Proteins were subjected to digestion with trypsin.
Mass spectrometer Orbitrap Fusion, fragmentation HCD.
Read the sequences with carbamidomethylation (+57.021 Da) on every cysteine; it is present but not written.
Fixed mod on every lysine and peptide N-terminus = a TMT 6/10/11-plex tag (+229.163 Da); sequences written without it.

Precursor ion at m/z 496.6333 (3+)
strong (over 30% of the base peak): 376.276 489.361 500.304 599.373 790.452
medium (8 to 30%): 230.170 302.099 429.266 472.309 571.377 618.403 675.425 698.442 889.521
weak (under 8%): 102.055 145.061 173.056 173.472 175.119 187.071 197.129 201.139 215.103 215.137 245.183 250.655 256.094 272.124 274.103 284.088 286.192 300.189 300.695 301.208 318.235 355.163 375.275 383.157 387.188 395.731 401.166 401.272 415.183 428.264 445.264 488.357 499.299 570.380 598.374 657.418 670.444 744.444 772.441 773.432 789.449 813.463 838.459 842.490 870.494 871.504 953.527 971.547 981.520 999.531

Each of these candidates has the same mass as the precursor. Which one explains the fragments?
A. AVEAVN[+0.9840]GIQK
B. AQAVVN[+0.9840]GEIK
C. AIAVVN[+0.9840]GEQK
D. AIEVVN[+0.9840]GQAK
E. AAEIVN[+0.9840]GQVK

Candidate B: AQAVVN[+0.9840]GEIK. How many b and y ions does each candidate match? 2 for A, 17 for B, 2 for C, 2 for D and 2 for E.

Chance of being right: 0.99
Labelled peaks:
500.304  b3
599.373  b4
376.276  y1
790.452  y5
489.361  y2
429.266  b2
675.425  y4
698.442  b5
889.521  y6
302.099  internal N[+0.9840]GE
571.377  a4
618.403  y3
472.309  a3
230.170  cleaved tag
999.531  b8
772.441  y5-H2O
871.504  y6-H2O
870.494  b7
173.056  internal N[+0.9840]G
773.432  y5-NH3
301.208  b1
981.520  b8-H2O
813.463  b6
145.061  internal N[+0.9840]G-CO
445.264  y6 2+
102.055  E immonium
187.071  internal GE
245.183  y2 2+
670.444  a5
215.103  internal VN[+0.9840]
657.418  y4-H2O
401.166  internal VN[+0.9840]GE
415.183  internal N[+0.9840]GEI
401.272  a2
744.444  p 2+
842.490  a7
284.088  internal N[+0.9840]GE-H2O
272.124  internal VN[+0.9840]G
395.731  y5 2+